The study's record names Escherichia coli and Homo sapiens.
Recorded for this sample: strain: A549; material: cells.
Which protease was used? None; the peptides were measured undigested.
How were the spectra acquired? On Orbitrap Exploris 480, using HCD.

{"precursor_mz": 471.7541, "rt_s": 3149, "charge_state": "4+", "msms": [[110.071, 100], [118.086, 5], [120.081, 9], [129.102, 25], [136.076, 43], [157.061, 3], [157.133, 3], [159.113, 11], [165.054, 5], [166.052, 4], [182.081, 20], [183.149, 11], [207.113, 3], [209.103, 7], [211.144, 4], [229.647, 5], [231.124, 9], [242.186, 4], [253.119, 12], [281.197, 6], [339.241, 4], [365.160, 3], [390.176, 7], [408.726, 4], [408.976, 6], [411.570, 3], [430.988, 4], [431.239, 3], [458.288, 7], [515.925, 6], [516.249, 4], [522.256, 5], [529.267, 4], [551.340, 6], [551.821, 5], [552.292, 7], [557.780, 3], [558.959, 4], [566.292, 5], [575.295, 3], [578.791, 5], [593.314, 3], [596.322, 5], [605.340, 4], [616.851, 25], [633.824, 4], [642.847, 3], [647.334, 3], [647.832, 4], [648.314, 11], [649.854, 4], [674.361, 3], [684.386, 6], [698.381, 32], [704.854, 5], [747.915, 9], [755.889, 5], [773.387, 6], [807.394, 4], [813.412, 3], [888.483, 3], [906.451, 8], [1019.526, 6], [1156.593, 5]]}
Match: PLKHLADRVAMYVHAY
Confidence: 99%
Monoisotopic mass: 1882.9876 Da; Error: -0.2 ppm; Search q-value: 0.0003; Measured neutral mass: 1882.987 Da; Stretches of unproven order: A6-M11
Labelled peaks:
| m/z | ion |
|---|---|
| 182.081 | y1 |
| 253.119 | y2 |
| 390.176 | y3 |
| 648.314 | y11^2+ |
| 704.854 | y12^2+ |
| 773.387 | y13^2+ |
| 515.925 | y13^3+ |
| 596.322 | y15^3+ |
| 211.144 | b2 |
| 339.241 | b3 |
| 616.851 | b11^2+ |
| 411.570 | b11^3+ |
| 698.381 | b12^2+ |
| 747.915 | b13^2+ |
| 458.288 | b4-H2O |
| 229.647 | b4-H2O^2+ |
| 183.149 | a2 |
| 209.103 | internal HA |
| 242.186 | internal LK |
| 110.071 | H immonium |
| 136.076 | Y immonium |